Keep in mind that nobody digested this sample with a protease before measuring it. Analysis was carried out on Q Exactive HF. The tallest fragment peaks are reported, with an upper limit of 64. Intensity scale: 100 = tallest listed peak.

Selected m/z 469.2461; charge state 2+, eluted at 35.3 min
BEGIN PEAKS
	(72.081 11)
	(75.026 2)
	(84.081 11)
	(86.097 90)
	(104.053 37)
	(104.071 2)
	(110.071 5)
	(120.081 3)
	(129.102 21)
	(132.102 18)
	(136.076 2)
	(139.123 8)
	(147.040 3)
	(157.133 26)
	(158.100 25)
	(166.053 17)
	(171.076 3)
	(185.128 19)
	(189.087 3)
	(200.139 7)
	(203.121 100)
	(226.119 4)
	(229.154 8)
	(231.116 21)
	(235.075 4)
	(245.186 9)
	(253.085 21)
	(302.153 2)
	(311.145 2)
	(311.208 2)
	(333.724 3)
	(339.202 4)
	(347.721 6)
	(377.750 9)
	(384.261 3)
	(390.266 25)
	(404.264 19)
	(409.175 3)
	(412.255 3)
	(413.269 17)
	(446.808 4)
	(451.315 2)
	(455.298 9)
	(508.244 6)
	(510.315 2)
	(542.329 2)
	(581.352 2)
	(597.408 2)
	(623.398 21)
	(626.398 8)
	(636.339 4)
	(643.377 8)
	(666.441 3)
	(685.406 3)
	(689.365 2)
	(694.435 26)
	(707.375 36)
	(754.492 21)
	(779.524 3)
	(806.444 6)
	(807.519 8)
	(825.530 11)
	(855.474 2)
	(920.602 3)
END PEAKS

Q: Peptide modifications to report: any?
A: Yes: oxidation on M9.

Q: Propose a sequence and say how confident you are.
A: MVAKVGVSM[Oxidation], 99%

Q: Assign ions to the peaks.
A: {"a(2)": 203.121, "imm(M)": 104.053, "y(7)": 707.375, "b(2)": 231.116, "y(2)": 253.085, "y(1)": 166.053, "imm(K-NH3)": 84.081, "imm(V)": 72.081, "y(7)-CH4SO": 643.377, "y(5)": 508.244, "y(8)": 806.444, "y(6)": 636.339, "y(2)-H2O": 235.075, "y(2)-CH4SO": 189.087, "b(7)": 685.406, "internal KVGV": 384.261, "y(4)": 409.175, "b(3)": 302.153, "y(7)-H2O": 689.365}

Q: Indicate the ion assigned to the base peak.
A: The ion a(2) gives the peak at m/z 203.121; it corresponds to the first 2 residues (MV), charge 1+, minus CO.

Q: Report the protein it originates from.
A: Transmembrane protein 14C (TMEM14C, Q9P0S9, Homo sapiens), residues 99 to 107.

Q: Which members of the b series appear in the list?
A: b2, b3 and b7.

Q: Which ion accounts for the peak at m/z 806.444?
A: At m/z 806.444 the ion is y(8), which denotes the last 8 residues (VAKVGVSM), charge 1+.